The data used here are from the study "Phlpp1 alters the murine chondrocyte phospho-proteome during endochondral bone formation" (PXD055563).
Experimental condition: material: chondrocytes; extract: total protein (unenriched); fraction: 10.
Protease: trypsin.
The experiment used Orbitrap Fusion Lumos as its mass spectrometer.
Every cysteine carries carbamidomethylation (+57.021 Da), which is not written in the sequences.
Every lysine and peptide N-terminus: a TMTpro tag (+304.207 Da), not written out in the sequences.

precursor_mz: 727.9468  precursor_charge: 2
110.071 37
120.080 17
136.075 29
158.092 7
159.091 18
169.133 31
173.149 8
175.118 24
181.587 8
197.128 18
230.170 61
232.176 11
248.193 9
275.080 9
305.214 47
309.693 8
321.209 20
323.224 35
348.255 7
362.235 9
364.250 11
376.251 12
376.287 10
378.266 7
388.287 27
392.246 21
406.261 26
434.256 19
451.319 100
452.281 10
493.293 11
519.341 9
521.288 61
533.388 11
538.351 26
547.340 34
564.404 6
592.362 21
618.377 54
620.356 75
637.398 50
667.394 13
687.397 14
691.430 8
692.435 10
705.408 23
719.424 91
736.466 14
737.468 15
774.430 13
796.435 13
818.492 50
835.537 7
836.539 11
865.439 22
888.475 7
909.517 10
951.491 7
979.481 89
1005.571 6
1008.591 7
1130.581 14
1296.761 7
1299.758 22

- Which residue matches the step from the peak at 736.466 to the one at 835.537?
  That is a gap of 99.071, so it matches valine (V) (residue mass 99.068).

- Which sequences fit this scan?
  SEVVVWK, confident

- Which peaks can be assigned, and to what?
  451.32  y1+
719.42  b4+
620.36  b3+
521.29  b2+
818.49  b5+
637.40  y2+
305.21  intact tag
592.36  a3+
392.25  b1+
159.09  Imm-W
736.47  y3+
493.29  a2+
364.25  a1+
691.43  a4+
835.54  y4+

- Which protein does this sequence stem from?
  Sulfhydryl oxidase 2 (Qsox2, Q3TMX7), residues 303 to 309.

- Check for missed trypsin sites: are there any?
  No.